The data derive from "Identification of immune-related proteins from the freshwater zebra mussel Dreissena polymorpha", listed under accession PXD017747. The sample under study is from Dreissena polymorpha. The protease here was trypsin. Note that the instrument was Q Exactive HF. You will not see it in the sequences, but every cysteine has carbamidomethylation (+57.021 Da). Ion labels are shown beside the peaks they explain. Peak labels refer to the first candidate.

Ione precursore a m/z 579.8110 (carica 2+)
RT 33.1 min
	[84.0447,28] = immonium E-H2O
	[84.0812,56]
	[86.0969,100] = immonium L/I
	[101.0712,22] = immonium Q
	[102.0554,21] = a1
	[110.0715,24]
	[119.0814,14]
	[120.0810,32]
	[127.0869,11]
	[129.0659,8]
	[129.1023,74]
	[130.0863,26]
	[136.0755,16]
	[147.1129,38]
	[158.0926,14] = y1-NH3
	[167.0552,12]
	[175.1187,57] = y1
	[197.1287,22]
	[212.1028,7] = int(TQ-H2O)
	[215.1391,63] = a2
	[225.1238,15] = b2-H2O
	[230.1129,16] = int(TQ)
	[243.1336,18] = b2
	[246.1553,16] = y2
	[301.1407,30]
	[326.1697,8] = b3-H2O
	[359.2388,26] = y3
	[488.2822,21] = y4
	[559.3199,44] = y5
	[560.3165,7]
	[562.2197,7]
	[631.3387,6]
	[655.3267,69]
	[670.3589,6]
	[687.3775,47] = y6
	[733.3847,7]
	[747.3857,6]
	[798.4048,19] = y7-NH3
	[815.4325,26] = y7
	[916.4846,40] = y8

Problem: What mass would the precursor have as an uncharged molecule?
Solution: 1157.607 Da. Working: subtract the proton mass 1.00728 from the m/z, then multiply by 2.

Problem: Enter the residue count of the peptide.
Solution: 10 residues long.

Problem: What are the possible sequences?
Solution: ELTQQAELAR (99%)